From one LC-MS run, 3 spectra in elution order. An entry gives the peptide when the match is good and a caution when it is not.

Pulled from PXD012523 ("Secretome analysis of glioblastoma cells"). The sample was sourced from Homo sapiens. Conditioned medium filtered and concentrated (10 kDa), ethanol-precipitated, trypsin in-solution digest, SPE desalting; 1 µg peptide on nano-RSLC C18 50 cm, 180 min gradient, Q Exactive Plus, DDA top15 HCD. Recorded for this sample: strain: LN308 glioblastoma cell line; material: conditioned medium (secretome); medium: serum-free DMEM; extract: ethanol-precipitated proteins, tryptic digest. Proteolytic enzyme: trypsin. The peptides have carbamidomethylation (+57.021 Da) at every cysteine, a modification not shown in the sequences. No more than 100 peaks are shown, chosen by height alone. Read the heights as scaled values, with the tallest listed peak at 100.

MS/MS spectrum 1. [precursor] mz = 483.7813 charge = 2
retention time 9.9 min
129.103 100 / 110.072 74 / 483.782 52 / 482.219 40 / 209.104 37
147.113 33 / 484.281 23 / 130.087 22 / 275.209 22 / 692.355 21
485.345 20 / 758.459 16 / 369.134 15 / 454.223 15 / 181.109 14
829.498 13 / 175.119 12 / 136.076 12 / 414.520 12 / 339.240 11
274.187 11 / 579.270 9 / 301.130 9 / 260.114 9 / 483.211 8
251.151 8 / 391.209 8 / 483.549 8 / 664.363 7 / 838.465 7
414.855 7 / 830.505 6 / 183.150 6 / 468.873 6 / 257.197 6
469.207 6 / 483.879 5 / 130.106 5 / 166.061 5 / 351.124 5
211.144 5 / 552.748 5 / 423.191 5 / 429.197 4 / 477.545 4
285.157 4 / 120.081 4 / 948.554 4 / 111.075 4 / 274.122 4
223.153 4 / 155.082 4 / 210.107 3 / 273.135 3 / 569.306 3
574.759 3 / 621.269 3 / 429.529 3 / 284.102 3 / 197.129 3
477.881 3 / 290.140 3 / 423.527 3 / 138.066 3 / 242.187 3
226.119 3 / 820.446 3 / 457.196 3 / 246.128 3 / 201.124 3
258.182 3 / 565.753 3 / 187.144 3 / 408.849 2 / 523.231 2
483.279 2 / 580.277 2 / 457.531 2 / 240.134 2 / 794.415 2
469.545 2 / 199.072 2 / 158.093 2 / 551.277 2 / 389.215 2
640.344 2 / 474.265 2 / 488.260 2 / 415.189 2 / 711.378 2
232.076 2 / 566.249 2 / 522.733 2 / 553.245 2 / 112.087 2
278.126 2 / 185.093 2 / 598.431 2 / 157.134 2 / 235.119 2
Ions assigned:
129.103 y1-H2O
110.072 immonium H
483.782 precursor 2+
209.104 b2
147.113 y1
484.281 precursor 2+ iso1
130.087 y1-NH3
275.209 y2
692.355 b6
758.459 y6
369.134 b3
181.109 a2
829.498 y7
339.240 PIK internal
579.270 b5
664.363 a6
830.505 y7 iso1
183.150 IP-CO internal
257.197 y2-H2O
130.106 y1-H2O iso1
351.124 b3-H2O
211.144 IP internal
111.075 immonium H iso1
274.122 CI internal
210.107 b2 iso1
290.140 b5 2+
242.187 IK internal
820.446 b7
246.128 CI-CO internal
258.182 y2-NH3
580.277 b5 iso1
551.277 a5
232.076 AC internal
598.431 y5
Suggested sequence: HACIPIKK [almost certain]

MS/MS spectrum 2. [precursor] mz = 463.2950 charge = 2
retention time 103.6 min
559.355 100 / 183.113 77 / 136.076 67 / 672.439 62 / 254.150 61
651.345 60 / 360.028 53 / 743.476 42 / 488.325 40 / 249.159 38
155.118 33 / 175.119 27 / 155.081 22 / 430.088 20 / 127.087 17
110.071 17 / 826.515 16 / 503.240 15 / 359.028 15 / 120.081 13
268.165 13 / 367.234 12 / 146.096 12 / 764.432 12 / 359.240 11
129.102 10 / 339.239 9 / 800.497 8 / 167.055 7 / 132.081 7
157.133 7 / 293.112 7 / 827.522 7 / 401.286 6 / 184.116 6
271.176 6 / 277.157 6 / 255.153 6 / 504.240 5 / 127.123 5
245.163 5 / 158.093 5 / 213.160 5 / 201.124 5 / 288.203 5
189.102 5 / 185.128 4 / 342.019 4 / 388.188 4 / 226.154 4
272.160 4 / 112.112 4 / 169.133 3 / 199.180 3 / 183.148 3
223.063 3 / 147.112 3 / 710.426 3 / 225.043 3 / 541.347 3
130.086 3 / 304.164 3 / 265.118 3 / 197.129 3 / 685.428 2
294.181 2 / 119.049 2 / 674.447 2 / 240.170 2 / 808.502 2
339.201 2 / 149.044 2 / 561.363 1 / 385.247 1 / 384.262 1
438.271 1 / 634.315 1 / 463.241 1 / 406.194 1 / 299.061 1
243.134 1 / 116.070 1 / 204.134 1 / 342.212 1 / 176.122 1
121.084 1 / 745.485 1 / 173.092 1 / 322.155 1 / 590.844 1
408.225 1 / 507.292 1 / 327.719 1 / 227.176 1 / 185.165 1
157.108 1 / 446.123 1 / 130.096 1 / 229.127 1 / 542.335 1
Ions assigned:
559.355 y5
183.113 b2
672.439 y6
254.150 b3
743.476 y7
155.118 a2
175.119 y1
367.234 b4
339.239 a4
800.497 y8
157.133 AL-CO internal
401.286 y3
184.116 b2 iso1
271.176 y2-NH3
255.153 b3 iso1
158.093 y1-NH3
201.124 SL internal
288.203 y2
185.128 AL internal
226.154 a3
272.160 LAS internal
199.180 LI-CO internal
541.347 y5-H2O
384.262 y3-NH3
438.271 b5
176.122 y1 iso1
507.292 b6-H2O
327.719 y6-H2O 2+
227.176 LI internal
157.108 y1-H2O
Suggested sequence: [Delta:H(2)C(2)]-VGALASLIR [more likely than not]

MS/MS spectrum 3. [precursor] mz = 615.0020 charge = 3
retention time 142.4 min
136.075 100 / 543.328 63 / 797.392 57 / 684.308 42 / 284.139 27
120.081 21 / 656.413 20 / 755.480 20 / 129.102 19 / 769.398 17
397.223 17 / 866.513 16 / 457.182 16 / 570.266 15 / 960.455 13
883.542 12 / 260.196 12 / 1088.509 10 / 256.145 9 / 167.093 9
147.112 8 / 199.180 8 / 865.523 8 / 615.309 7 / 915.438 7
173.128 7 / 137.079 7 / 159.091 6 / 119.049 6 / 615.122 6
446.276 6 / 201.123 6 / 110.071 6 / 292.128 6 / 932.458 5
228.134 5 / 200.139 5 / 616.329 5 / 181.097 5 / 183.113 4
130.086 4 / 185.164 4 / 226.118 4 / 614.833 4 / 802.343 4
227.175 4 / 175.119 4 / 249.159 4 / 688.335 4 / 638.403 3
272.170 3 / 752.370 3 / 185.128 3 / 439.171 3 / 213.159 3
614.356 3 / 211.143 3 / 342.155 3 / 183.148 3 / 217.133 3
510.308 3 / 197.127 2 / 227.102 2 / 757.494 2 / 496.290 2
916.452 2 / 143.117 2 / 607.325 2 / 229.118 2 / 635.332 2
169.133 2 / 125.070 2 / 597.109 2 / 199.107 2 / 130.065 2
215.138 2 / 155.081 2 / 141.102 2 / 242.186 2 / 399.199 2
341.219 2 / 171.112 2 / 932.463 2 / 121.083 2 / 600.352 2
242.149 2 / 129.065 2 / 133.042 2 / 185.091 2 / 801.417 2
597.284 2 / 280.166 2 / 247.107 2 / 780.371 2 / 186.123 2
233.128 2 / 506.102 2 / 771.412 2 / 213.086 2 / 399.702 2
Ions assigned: -
Suggested sequence: no confident match